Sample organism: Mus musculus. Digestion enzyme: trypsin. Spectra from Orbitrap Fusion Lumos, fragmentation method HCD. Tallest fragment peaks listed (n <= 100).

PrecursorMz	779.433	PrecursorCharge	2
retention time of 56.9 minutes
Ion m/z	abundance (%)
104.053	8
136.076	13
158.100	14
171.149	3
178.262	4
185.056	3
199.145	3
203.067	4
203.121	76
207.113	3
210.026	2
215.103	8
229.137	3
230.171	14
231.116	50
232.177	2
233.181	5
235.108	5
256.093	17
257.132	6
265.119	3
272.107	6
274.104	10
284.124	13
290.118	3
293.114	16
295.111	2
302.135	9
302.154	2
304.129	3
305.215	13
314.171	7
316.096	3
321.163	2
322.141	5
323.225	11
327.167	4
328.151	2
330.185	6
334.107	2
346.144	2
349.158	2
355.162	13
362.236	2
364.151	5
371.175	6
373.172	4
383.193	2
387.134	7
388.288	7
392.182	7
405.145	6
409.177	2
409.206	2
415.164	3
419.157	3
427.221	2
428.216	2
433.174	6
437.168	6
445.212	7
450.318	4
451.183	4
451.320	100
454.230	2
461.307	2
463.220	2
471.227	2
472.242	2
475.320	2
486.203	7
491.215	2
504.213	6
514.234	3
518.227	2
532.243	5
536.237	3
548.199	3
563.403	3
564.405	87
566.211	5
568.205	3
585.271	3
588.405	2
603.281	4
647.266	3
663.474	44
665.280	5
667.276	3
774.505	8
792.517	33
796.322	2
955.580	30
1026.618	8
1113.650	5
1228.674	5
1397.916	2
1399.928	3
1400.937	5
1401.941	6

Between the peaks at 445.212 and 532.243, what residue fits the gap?
The separation is 87.031, consistent with serine (S) at residue mass 87.032.

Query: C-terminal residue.
Lysine, i.e. K.

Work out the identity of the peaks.
imm. M at 104.053, imm. Y at 136.076, int. VV-CO at 171.149, int. DS-H2O at 185.056, int. VV at 199.145, int. DS at 203.067, a_2 at 203.121, int. AY-CO at 207.113, int. VD at 215.103, b_2 at 231.116, int. AY at 235.108, int. DSA-H2O at 256.093, int. YE-CO at 265.119, int. DSA at 274.104, int. VDS-H2O at 284.124, int. YE at 293.114, int. VDS at 302.135, int. SAY-H2O at 304.129, cleaved tag at 305.215, int. VVD at 314.171, int. SAY at 322.141, b_3 at 330.185, int. AYE at 364.151, int. VDSA at 373.172, int. YEV at 392.182, int. DSAY at 437.168, b_4 at 445.212, int. SAYE at 451.183, y_1 at 451.320, int. AYEV at 463.220, b_5-H2O at 514.234, b_5 at 532.243, y_2 at 564.405, b_6-H2O at 585.271, b_6 at 603.281, y_3 at 663.474, y_4-H2O at 774.505, y_4 at 792.517, y_5 at 955.580, y_6 at 1026.618, y_7 at 1113.650, y_8 at 1228.674

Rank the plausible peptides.
MVVDSAYEVIK[TMTpro]
Est. probability: 99%
Competing matches: none

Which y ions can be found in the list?
y1, y2, y3, y4, y5, y6, y7 and y8.

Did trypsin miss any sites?
Zero missed sites.